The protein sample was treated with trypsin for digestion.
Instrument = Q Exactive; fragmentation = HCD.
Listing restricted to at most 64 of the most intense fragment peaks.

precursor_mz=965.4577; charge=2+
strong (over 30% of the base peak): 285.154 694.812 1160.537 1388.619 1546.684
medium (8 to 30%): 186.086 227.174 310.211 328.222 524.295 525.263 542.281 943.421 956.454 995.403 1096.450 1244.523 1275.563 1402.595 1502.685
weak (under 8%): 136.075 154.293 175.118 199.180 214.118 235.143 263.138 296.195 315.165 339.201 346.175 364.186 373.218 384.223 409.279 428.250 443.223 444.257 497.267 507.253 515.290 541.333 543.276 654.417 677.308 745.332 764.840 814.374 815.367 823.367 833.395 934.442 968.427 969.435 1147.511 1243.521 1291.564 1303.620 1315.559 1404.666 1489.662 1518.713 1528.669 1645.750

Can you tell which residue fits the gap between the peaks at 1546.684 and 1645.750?
The step is 99.066; valine (V) has residue mass 99.068 and matches it.

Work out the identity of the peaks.
175.118 is y1 +R; 815.367 is y7; 943.421 is y9 +GA; 1147.511 is y11 +GF; 1291.564 is y13 +GS; 694.812 is y14^2 +P; 1489.662 is y15 +T; 745.332 is y15^2; 1546.684 is y16 +G; 1645.750 is y17 +V; 186.086 is b2 +AN; 285.154 is b3 +V; 384.223 is b4 +V; 1528.669 is y16-H2O; 764.840 is y16-H2O^2; 814.374 is y17-H2O^2; 525.263 is b6-NH3; 956.454 is precursor-H2O^2; 214.118 is int. NV; 136.075 is immonium Y

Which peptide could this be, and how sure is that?
ANVVGTPGSGFGASGEGYFR
Confidence: 0.99
Alternatives: -

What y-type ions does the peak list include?
y1, y7, y9, y11, y13, y14, y15, y16 and y17.

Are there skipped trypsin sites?
No.